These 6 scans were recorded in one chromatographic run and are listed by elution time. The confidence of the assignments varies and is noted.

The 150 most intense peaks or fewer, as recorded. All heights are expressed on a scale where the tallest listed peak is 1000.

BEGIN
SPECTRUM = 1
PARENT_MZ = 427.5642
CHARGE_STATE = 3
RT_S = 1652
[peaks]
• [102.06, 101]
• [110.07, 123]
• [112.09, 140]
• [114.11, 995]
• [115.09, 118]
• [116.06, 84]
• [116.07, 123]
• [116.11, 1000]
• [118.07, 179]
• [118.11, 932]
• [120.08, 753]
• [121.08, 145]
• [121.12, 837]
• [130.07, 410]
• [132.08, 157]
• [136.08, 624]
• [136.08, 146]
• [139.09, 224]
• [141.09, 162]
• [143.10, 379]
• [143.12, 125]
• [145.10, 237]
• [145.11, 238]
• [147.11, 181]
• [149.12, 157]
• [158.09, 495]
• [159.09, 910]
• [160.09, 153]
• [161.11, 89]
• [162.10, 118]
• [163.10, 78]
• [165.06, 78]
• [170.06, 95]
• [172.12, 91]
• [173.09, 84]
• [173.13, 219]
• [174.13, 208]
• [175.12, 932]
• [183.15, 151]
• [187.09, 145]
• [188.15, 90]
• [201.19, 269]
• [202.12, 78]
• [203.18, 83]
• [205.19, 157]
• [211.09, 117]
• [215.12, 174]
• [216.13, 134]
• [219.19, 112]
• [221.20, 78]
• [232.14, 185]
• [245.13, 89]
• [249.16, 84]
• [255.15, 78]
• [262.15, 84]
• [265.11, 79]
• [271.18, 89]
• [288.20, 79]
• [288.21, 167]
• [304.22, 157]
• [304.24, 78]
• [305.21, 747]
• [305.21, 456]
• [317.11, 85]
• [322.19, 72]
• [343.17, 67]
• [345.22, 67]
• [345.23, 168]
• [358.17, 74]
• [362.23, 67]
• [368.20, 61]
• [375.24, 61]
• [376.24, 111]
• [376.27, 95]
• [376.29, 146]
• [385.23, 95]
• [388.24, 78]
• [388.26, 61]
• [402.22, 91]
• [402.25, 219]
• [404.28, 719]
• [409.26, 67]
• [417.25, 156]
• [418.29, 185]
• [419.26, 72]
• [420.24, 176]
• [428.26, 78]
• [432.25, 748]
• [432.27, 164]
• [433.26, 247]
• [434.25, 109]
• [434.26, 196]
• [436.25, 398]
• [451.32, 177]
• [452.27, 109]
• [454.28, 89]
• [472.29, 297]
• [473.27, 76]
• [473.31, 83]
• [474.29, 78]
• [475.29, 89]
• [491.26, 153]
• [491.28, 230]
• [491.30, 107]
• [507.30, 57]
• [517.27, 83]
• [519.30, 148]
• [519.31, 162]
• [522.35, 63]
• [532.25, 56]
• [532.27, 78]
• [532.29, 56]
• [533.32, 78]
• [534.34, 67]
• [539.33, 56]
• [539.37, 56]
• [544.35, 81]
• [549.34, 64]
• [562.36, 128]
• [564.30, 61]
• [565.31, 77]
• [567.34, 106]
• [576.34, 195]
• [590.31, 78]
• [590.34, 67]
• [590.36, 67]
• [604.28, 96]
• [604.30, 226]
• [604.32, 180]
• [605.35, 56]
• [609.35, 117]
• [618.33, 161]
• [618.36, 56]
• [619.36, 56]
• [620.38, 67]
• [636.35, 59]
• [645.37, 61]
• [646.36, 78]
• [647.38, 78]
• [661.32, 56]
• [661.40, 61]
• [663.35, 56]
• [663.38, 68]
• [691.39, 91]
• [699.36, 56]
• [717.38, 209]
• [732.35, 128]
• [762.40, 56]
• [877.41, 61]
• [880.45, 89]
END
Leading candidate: [iTRAQ8plex]-MLAEDELR
Certainty: 0.90
Calculated mass: 1279.6749 Da
Interpreted peaks: 102.06 imm. E; 112.09 imm. R-17; 114.11 tag reporter; 116.11 tag reporter; 118.11 tag reporter; 158.09 y1-17; 175.12 y1; 271.18 y2-17; 288.21 y2; 305.21 cleaved tag; 358.17 y6-17^2; 417.25 y3; 436.25 b1; 532.27 y4; 549.34 b2; 620.38 b3; 661.32 y5; 732.35 y6

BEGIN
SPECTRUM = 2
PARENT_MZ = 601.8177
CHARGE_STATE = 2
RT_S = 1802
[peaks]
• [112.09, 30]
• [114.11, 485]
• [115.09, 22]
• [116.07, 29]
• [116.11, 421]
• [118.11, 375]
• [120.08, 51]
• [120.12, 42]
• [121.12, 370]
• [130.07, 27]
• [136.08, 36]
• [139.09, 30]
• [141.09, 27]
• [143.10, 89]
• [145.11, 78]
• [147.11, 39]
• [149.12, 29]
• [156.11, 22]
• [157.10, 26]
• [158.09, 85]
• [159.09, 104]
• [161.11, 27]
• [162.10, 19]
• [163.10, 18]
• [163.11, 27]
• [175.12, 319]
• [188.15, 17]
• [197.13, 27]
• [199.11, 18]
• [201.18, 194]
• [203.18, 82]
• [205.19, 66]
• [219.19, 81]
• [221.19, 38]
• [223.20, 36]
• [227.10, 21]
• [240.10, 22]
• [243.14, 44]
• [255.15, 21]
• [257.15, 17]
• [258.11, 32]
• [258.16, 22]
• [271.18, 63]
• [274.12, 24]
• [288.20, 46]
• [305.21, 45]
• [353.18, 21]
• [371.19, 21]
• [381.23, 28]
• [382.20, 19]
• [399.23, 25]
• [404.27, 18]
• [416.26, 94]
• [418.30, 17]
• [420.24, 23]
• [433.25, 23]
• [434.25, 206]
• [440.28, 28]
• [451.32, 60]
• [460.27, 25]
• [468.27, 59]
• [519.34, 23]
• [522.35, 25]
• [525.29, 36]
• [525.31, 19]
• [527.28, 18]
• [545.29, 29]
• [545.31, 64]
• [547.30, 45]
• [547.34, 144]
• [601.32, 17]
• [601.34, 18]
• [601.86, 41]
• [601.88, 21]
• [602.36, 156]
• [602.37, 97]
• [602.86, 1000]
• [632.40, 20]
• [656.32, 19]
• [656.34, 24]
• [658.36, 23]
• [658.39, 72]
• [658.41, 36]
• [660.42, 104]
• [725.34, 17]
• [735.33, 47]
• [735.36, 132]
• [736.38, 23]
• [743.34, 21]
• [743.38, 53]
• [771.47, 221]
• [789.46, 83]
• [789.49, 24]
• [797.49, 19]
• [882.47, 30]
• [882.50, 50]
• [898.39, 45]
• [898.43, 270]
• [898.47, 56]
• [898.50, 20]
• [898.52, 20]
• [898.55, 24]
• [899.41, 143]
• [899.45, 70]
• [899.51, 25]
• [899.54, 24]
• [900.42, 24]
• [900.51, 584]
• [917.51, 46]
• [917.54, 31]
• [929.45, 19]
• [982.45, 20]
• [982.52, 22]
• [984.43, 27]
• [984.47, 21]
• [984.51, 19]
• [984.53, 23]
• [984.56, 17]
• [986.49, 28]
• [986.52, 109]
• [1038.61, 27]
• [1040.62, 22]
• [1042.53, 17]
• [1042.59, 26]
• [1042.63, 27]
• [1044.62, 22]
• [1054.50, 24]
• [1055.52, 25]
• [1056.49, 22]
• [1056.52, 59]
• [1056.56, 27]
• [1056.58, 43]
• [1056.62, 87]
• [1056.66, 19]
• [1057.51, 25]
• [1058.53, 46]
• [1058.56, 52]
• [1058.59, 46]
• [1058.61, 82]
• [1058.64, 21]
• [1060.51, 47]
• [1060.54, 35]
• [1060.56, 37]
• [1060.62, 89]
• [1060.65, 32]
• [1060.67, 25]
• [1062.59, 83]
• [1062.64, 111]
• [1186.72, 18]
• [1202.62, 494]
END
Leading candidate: [iTRAQ8plex]-YGMSWVR
Certainty: 0.90
Calculated mass: 1201.6221 Da
Interpreted peaks: 112.09 imm. R-17; 114.11 tag reporter; 116.11 tag reporter; 118.11 tag reporter; 120.12 tag reporter; 121.12 tag reporter; 136.08 imm. Y; 158.09 y1-17; 159.09 imm. W; 175.12 y1; 305.21 cleaved tag; 440.28 a1; 460.27 y3; 468.27 b1; 525.29 b2; 547.30 y4; 656.34 b3; 735.36 y6; 743.38 b4; 929.45 b5; 1202.62 precursor

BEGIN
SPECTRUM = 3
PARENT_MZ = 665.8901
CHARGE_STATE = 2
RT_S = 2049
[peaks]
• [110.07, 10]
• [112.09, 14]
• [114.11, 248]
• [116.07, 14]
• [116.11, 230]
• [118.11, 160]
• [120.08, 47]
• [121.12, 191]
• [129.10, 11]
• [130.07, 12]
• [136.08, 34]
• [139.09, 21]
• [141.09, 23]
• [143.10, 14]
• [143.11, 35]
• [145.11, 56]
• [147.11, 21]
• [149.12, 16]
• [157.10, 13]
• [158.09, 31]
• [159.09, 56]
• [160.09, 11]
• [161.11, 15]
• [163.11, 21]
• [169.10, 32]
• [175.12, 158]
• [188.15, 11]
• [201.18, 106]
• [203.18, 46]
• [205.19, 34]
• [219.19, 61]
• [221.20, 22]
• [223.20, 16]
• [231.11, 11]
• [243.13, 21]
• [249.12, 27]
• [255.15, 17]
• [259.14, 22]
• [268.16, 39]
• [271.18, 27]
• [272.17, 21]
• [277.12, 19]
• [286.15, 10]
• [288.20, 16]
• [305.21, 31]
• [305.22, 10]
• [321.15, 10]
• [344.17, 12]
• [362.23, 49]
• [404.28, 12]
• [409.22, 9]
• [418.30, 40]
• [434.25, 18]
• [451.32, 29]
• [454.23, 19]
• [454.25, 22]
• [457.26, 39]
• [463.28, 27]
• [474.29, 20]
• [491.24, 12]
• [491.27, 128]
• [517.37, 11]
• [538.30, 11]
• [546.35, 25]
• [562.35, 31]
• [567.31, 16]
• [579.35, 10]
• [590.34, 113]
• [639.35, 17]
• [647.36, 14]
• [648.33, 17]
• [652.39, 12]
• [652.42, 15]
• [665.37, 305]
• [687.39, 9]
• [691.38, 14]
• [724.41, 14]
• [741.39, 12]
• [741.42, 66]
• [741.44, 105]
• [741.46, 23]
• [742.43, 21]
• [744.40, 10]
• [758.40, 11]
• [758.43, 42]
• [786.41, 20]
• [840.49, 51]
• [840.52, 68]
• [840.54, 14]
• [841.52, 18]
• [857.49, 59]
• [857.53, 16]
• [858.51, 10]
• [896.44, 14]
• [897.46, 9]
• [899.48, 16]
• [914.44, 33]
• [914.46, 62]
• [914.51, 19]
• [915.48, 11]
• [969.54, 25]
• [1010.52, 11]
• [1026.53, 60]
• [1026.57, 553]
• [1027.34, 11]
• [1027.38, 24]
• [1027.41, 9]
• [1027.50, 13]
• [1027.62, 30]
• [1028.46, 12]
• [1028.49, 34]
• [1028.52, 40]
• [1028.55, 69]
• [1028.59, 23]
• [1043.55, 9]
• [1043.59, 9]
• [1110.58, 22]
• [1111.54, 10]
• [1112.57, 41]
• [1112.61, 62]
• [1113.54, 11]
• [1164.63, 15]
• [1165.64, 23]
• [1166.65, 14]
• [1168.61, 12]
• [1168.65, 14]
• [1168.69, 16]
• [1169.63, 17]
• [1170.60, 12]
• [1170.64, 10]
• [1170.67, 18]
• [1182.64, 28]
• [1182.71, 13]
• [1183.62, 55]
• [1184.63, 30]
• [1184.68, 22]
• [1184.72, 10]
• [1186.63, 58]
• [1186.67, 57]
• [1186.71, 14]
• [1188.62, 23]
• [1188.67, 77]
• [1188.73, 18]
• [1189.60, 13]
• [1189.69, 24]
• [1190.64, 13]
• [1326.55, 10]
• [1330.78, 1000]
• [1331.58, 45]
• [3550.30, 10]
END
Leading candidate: [iTRAQ8plex]-GEVPAVWLR
Certainty: 0.99
Calculated mass: 1329.7712 Da | Taxon: Felis catus
Interpreted peaks: 112.09 imm. R-17; 114.11 tag reporter; 116.11 tag reporter; 118.11 tag reporter; 121.12 tag reporter; 158.09 y1-17; 159.09 imm. W; 160.09 imm. W 13C; 175.12 y1; 268.16 int VPA; 271.18 y2-17; 288.20 y2; 362.23 b1; 457.26 y3-17; 463.28 a2; 474.29 y3; 491.27 b2; 562.35 a3; 590.34 b3; 687.39 b4; 724.41 y6-17; 741.44 y6; 758.43 b5; 840.52 y7; 841.52 y7 13C; 857.49 b6; 969.54 y8; 1043.59 b7; 1330.78 precursor

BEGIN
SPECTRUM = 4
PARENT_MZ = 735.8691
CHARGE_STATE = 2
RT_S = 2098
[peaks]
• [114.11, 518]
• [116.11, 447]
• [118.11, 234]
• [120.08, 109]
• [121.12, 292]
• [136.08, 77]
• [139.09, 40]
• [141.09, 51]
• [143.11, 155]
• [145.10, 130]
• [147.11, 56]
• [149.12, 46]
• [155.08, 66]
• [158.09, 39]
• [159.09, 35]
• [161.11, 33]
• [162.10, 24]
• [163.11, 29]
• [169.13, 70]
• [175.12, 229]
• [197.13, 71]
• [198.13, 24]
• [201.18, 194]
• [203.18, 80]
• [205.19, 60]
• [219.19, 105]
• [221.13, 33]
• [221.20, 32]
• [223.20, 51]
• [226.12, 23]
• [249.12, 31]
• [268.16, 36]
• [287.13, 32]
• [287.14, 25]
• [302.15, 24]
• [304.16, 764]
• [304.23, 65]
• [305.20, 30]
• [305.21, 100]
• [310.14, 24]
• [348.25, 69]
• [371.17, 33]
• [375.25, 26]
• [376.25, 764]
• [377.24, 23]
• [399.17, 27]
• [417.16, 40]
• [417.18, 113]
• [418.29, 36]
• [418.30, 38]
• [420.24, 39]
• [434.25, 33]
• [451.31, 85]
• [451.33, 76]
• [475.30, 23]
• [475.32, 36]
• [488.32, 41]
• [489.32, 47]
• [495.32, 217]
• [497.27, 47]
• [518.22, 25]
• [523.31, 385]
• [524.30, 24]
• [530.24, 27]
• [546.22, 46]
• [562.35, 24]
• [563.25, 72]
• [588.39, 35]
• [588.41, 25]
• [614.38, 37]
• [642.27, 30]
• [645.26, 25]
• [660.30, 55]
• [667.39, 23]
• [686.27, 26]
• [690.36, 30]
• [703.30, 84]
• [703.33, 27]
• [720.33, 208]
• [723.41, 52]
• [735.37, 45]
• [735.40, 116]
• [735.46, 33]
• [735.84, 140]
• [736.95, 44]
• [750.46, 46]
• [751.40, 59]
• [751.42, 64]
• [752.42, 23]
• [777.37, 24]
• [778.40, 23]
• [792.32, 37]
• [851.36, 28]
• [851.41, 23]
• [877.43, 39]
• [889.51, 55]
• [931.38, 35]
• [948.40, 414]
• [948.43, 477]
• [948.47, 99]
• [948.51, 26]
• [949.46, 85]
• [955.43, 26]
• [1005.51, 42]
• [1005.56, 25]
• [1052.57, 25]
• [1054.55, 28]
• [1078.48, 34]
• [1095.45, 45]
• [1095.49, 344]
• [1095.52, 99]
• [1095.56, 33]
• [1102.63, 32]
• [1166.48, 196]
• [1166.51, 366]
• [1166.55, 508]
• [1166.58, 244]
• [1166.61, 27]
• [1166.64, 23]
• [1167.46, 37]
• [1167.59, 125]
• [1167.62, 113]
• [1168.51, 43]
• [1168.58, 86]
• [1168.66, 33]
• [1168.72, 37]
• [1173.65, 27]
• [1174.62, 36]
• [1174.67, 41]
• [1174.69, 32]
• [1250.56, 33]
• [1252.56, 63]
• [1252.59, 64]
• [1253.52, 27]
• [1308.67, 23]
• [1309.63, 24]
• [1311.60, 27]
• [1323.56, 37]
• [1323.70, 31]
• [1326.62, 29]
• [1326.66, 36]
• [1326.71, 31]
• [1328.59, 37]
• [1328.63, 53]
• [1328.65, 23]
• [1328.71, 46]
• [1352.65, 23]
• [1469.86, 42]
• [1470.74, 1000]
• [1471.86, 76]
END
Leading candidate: [iTRAQ8plex]-AFPMPGFDER
Certainty: 0.99
Calculated mass: 1469.7280 Da | Taxon: Felis catus
Interpreted peaks: 114.11 tag reporter; 116.11 tag reporter; 118.11 tag reporter; 121.12 tag reporter; 158.09 y1-17; 175.12 y1; 304.16 y2; 305.21 cleaved tag; 348.25 a1; 376.25 b1; 417.18 y7-18^2; 495.32 a2; 523.31 b2; 530.24 int PMPGF; 546.22 int PGFDE; 703.30 y6-17; 720.33 y6; 751.42 b4; 752.42 b4 13C; 851.36 y7; 931.38 y8-17; 948.43 y8; 1052.57 b7; 1078.48 y9-17; 1095.49 y9; 1167.59 b8; 1470.74 precursor

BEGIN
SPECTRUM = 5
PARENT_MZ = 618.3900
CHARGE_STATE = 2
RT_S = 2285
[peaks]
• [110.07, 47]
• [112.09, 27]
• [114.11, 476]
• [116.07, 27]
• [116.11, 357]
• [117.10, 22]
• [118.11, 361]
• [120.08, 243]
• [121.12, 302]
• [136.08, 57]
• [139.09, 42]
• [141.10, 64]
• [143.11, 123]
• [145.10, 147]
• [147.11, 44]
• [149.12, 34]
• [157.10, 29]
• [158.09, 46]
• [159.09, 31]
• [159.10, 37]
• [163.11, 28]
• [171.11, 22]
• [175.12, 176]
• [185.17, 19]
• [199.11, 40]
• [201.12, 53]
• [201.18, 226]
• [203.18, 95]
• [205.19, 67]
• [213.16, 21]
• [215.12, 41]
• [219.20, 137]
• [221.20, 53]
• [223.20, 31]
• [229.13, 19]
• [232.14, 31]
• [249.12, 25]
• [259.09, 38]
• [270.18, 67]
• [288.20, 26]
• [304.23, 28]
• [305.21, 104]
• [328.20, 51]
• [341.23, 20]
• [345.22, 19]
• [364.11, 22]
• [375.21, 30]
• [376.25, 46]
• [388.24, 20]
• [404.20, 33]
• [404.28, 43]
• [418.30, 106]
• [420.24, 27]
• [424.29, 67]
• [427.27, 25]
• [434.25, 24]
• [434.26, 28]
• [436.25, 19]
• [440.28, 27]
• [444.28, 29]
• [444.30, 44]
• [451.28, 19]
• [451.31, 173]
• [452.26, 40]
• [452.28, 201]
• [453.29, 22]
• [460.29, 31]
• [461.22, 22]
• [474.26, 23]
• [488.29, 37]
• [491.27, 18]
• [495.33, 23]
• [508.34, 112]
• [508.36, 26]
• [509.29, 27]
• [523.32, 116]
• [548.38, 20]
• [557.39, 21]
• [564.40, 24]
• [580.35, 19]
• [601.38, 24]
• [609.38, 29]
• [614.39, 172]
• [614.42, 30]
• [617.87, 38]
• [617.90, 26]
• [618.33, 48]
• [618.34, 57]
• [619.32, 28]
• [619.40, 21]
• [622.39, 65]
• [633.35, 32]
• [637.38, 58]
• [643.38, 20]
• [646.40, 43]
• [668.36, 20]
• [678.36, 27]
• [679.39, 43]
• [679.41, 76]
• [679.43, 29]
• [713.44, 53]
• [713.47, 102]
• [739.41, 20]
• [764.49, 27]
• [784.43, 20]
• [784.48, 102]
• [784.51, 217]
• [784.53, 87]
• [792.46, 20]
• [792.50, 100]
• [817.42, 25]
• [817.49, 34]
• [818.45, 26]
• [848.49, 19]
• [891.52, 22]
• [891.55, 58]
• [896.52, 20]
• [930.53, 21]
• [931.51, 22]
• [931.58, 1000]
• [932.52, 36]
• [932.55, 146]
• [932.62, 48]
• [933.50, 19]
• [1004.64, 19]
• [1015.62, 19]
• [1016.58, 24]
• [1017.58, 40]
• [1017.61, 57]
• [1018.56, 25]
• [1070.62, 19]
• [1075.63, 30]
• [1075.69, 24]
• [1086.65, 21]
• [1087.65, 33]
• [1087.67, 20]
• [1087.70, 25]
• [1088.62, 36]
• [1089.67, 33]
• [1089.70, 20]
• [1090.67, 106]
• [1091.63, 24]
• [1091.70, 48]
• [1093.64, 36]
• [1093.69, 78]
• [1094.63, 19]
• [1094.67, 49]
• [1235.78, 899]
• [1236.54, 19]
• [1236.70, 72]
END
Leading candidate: [iTRAQ8plex]-FAVGIVIGR
Certainty: 0.99
Calculated mass: 1234.7704 Da
Interpreted peaks: 114.11 tag reporter; 116.11 tag reporter; 117.10 tag reporter; 118.11 tag reporter; 158.09 y1-17; 175.12 y1; 215.12 y2-17; 232.14 y2; 270.18 int VGI; 328.20 y3-17; 345.22 y3; 424.29 a1; 427.27 y4-17; 444.30 y4; 452.28 b1; 453.29 b1 13C; 495.33 a2; 523.32 b2; 614.39 y6; 622.39 b3; 679.41 b4; 713.47 y7; 764.49 a5; 784.51 y8; 792.50 b5; 891.55 b6; 1004.64 b7; 1235.78 precursor

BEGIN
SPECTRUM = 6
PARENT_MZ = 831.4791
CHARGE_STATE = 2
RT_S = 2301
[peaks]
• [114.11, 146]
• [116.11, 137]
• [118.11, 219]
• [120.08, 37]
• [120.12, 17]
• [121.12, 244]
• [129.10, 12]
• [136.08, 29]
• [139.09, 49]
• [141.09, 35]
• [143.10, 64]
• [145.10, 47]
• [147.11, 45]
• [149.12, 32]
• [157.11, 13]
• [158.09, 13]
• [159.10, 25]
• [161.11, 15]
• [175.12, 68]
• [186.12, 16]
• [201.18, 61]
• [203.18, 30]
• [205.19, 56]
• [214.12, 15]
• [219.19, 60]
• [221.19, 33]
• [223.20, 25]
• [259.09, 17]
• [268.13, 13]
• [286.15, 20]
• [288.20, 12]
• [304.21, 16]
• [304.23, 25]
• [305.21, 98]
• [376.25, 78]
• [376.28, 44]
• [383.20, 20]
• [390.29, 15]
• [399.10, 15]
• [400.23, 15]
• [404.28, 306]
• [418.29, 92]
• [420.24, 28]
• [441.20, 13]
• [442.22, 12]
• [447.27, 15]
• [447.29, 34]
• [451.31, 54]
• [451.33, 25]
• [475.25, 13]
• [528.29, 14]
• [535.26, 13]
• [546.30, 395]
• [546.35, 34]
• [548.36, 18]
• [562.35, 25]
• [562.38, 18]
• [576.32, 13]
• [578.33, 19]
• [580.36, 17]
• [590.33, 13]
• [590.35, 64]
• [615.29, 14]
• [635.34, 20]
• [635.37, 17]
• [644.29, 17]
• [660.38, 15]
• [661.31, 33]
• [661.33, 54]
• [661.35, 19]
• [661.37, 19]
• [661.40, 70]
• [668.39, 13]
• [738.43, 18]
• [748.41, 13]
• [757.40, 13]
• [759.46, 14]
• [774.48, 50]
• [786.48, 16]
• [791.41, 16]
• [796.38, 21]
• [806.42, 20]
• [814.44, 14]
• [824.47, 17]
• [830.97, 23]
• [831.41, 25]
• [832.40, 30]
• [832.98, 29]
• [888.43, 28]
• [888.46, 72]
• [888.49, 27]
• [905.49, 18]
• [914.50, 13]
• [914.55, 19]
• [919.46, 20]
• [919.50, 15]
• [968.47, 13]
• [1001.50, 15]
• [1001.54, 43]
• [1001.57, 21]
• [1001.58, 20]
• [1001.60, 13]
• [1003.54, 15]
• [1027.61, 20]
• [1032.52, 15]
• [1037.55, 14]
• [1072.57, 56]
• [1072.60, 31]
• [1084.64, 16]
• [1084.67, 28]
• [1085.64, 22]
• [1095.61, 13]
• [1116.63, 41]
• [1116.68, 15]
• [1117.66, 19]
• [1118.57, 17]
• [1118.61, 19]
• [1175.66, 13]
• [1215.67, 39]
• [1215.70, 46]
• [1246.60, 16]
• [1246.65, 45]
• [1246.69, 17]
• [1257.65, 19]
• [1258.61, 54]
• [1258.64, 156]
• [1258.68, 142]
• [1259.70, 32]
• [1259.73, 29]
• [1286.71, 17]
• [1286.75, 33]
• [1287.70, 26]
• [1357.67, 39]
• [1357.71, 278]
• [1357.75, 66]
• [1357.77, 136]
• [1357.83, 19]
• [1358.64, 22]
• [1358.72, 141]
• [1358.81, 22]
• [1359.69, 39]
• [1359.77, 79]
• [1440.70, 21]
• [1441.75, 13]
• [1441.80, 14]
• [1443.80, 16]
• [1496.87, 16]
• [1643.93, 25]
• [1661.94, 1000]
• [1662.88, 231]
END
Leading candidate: [iTRAQ8plex]-AAMGLGAQGLLLSR
Certainty: 0.60
Interpreted peaks: 114.11 tag reporter; 116.11 tag reporter; 118.11 tag reporter; 120.12 tag reporter; 121.12 tag reporter; 158.09 y1-17; 175.12 y1; 376.25 b1; 447.29 b2; 578.33 b3; 635.34 b4; 786.48 y7; 914.55 y9; 1027.61 y10; 1084.64 y11; 1215.70 y12; 1286.71 y13

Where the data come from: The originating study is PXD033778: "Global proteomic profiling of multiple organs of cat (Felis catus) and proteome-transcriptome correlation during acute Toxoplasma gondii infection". This one is from Felis catus. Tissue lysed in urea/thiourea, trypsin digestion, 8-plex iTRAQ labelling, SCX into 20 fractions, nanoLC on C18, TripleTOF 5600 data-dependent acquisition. Sample conditions: time: 7 days post-infection. Digestion protease: trypsin. The mass spectrometer was TripleTOF 5600.